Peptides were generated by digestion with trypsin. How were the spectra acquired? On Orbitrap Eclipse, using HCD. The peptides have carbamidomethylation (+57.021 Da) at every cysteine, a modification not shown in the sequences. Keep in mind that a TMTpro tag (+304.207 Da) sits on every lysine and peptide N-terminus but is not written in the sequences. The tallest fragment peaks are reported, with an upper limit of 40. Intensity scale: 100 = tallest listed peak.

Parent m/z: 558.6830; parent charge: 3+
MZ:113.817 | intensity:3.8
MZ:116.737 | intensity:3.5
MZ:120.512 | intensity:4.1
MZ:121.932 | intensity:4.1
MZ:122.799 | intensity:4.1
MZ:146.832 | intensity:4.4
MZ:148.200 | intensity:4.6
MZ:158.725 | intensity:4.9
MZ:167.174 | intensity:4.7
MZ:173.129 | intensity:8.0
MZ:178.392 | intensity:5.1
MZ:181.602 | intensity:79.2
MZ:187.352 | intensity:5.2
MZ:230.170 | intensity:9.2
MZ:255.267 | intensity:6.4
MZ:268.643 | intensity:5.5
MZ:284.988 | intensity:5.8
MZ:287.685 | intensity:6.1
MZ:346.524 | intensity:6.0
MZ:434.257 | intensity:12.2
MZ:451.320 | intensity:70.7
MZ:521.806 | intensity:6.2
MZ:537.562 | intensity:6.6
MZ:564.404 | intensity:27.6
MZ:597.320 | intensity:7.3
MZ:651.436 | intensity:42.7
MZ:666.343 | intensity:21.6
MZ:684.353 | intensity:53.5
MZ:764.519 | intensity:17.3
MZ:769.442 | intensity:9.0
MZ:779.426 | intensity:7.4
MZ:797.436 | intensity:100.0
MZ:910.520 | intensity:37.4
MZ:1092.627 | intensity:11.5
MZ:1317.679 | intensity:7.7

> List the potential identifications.
EYSLLLSIK
ID confidence: 0.98

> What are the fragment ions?
y1 451.320
y2 564.404
y3 651.436
y4 764.519
b1 434.257
b2 597.320
b3 684.353
b4 797.436
b5 910.520
b3-H2O 666.343
b4-H2O 779.426
b7-H2O 1092.627
a4 769.442

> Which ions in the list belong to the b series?
b1, b2, b3, b4 and b5.

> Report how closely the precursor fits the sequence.
Against the calculated m/z of 558.6826, the error is +0.7 ppm.